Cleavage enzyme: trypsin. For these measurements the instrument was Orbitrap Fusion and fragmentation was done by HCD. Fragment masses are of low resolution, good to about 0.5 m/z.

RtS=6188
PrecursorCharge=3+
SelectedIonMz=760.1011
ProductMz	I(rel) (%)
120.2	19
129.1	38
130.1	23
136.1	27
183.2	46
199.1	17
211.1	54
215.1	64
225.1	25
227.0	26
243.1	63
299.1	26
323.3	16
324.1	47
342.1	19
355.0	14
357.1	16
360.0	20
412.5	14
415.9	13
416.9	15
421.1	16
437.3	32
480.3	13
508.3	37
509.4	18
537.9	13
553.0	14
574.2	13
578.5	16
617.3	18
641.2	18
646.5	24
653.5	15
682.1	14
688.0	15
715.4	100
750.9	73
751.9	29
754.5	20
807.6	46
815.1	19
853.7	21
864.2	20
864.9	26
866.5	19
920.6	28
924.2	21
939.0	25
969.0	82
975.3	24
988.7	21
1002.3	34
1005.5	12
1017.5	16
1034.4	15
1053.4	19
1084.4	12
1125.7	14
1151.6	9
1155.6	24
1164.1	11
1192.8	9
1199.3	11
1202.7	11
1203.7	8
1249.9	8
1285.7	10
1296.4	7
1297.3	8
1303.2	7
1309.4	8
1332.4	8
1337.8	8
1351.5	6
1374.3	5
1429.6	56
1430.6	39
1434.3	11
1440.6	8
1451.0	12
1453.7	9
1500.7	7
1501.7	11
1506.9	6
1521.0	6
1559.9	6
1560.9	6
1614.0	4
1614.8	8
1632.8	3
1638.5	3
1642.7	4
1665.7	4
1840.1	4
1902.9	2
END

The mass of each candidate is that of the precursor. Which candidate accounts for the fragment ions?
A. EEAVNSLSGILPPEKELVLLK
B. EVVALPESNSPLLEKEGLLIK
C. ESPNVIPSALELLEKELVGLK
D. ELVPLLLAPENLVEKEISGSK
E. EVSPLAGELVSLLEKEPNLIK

D - ELVPLLLAPENLVEKEISGSK. Matched b and y ions: 2 for A, 5 for B, 2 for C, 15 for D and 3 for E.

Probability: 99%
Ions assigned: 715.4 (y_13++) | 969.0 (y_18++) | 750.9 (y_14++) | 215.1 (a_2+) | 243.1 (b_2+) | 1429.6 (y_13+) | 324.1 (b_3-H2O+) | 807.6 (y_15++) | 1430.6 (y_13+ M+1) | 129.1 (y_1-H2O+) | 920.6 (y_17++) | 225.1 (b_2-H2O+) | 646.5 (y_18+++) | 754.5 (p-H2O+++) | 864.2 (y_16++) | 342.1 (b_3+) | 421.1 (b_4-H2O+) | 1500.7 (y_14+) | 1840.1 (y_17+) | 1614.0 (y_15+)